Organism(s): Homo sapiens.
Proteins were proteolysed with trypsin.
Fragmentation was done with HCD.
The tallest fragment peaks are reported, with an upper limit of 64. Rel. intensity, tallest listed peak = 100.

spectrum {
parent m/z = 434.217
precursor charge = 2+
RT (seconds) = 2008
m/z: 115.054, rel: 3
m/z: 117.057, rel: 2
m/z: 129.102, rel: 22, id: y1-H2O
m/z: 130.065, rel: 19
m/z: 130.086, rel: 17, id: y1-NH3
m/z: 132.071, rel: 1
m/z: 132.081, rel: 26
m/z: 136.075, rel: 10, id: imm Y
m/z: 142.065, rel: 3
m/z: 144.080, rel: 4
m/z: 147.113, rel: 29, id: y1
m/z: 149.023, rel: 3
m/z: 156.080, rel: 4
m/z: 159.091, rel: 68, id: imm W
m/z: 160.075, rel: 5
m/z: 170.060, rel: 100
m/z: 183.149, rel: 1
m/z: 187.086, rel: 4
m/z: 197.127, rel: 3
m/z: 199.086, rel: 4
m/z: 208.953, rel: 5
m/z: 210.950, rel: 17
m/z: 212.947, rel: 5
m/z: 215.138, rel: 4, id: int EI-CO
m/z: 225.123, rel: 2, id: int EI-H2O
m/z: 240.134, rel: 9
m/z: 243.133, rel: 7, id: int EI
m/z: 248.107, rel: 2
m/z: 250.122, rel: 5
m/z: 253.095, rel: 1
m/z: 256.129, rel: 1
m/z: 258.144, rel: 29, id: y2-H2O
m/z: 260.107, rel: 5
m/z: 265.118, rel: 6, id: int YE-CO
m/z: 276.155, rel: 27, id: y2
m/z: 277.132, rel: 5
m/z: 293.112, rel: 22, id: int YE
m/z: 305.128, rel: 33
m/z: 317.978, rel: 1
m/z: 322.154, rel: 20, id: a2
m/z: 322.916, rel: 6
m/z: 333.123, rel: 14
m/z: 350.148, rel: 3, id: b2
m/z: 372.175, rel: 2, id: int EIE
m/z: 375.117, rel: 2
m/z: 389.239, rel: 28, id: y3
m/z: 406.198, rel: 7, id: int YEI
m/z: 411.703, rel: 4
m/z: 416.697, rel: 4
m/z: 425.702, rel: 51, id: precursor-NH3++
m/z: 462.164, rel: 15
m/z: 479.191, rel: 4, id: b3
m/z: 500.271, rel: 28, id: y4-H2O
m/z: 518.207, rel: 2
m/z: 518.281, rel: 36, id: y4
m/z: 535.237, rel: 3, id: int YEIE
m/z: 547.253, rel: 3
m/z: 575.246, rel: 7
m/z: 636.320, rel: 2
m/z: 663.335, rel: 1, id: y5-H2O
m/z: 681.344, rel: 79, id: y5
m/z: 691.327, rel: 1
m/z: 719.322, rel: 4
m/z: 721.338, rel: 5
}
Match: WYEIEK - 99%
Modifications: none
Formula: C42H58N8O12
Calculated mass: 866.4174 Da
Explained intensity: 60%
Bonds covered: 5 of 5
Residues the ladder does not order: none